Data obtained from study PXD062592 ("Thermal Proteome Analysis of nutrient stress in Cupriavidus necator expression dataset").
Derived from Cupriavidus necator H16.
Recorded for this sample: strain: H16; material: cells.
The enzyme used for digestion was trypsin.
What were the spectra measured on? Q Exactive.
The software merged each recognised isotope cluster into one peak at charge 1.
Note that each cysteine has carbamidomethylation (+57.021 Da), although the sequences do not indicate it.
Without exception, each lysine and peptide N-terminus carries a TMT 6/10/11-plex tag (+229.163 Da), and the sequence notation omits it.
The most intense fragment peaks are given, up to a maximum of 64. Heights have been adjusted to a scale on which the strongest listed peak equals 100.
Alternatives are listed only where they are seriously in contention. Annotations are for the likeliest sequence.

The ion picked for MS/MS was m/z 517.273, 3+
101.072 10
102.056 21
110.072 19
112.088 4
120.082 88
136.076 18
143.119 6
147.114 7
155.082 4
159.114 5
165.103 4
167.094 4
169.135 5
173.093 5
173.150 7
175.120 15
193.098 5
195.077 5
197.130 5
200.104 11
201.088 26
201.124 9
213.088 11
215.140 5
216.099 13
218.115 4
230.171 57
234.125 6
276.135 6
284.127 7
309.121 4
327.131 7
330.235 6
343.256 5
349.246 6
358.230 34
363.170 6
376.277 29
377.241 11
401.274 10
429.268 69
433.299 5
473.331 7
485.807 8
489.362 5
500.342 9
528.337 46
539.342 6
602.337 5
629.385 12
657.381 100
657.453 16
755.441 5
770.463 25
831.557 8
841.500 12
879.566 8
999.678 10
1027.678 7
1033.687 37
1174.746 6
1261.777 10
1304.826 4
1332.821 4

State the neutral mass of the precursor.
Take the m/z, subtract 1.00728, multiply what remains by 3, and you get 1548.797 Da.

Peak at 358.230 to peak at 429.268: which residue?
A residue mass of 71.037, that of alanine (A), matches the observed gap of 71.038.

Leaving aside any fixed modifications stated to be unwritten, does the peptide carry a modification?
No modification to report.

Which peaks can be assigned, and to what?
y2 +QA at 218.115 | b1 +Q at 358.230 | b2 +A at 429.268 | b3 +V at 528.337 | b4 +E at 657.381 | b5 +I at 770.463 | b6 +A at 841.500 | y2-H2O at 200.104 | y2-NH3 at 201.088 | a1 at 330.235 | a2 at 401.274 | a3 at 500.342 | a4 at 629.385 | int. TN at 216.099 | int. FQ at 276.135 | int. TNF at 363.170 | imm Q at 101.072 | imm E at 102.056 | imm F at 120.082 | whole tag at 230.171

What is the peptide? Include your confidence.
#1 QAVEIAETNFQA | very strong, 99%

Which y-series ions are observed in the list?
y2.

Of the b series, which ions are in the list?
b1, b2, b3, b4, b5 and b6.